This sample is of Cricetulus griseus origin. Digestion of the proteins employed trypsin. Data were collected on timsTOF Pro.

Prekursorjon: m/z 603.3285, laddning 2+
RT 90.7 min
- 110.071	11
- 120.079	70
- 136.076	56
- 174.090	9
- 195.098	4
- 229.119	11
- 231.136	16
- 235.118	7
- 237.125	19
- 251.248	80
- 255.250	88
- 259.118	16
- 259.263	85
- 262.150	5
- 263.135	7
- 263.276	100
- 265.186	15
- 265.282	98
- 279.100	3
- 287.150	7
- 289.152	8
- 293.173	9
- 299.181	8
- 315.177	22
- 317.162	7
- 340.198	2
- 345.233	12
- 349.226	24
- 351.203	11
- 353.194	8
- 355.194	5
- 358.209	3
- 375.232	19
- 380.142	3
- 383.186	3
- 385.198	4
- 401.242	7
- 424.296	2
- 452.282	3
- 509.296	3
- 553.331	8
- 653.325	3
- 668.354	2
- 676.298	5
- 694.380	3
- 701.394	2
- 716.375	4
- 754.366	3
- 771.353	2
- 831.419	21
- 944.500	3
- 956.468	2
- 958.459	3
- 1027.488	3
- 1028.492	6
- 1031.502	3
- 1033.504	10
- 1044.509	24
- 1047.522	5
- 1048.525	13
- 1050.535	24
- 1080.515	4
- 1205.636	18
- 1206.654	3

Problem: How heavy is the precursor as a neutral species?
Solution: That works out to 1204.642 Da: (m/z − 1.00728) × 2.

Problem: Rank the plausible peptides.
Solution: (+304.21)-FTYDLSR
Match confidence: high, 85%

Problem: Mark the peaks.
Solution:
120.08,imm. F
136.08,imm. Y
237.13,y4-NH3++
262.15,y2
358.21,y3-NH3
375.23,y3
380.14,internal-TYD
452.28,b1
553.33,b2
653.33,y5
754.37,y6
831.42,b4
944.50,b5

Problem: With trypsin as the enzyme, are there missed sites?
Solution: No missed sites.

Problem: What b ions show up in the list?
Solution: b1, b2, b4 and b5.

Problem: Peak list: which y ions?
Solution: y2, y3, y5 and y6.